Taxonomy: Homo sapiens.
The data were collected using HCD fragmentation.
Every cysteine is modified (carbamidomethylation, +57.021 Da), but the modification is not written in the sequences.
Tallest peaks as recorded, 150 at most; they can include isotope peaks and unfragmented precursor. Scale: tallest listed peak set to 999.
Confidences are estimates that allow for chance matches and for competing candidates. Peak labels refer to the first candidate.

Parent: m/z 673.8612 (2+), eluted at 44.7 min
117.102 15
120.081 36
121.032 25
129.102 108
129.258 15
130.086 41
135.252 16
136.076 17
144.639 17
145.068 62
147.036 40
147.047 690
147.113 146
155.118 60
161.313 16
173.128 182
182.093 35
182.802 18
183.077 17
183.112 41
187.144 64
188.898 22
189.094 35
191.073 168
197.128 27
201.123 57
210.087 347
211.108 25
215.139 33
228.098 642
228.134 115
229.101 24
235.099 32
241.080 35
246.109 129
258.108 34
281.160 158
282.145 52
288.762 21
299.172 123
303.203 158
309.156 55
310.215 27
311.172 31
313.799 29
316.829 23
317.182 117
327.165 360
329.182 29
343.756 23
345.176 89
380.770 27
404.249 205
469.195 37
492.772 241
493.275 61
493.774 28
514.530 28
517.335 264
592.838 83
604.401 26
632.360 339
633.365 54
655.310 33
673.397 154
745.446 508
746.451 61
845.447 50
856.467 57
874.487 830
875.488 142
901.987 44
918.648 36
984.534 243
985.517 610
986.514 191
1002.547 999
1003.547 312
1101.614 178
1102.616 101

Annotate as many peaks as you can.
147.113 → y(1) +K
303.203 → y(3) +GV
404.249 → y(4) +T
517.335 → y(5) +L
632.360 → y(6) +D
745.446 → y(7) +I
874.487 → y(8) +E
1002.547 → y(9) +Q
1101.614 → y(10) +V
246.109 → b(3) +GST
345.176 → b(4) +V
129.102 → y(1)-H2O
130.086 → y(1)-NH3
984.534 → y(9)-H2O
985.517 → y(9)-NH3
492.772 → y(9)-H2O²⁺
228.098 → b(3)-H2O
327.165 → b(4)-H2O
317.182 → a(4)
173.128 → internal TV-CO
183.112 → internal TV-H2O
187.144 → internal LT-CO
197.128 → internal LT-H2O
201.123 → internal TV
215.139 → internal LT
228.134 → internal VQ
258.108 → internal QE
311.172 → internal TVQ-H2O
329.182 → internal TVQ
229.101 → b(3)-H2O isotope
493.275 → y(9)-H2O²⁺ isotope
493.774 → y(9)-H2O²⁺ 2nd isotope
633.365 → y(6) isotope
746.451 → y(7) isotope
875.488 → y(8) isotope
986.514 → y(9)-NH3 isotope
1003.547 → y(9) isotope
1102.616 → y(10) isotope

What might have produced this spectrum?
GSTVQEIDLTGVK (firm)

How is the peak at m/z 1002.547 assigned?
The peak at m/z 1002.547 is the ion y(9), which here means the last 9 residues (QEIDLTGVK), charge 1+.

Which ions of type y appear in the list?
y1, y3, y4, y5, y6, y7, y8, y9 and y10.

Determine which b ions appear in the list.
b3 and b4.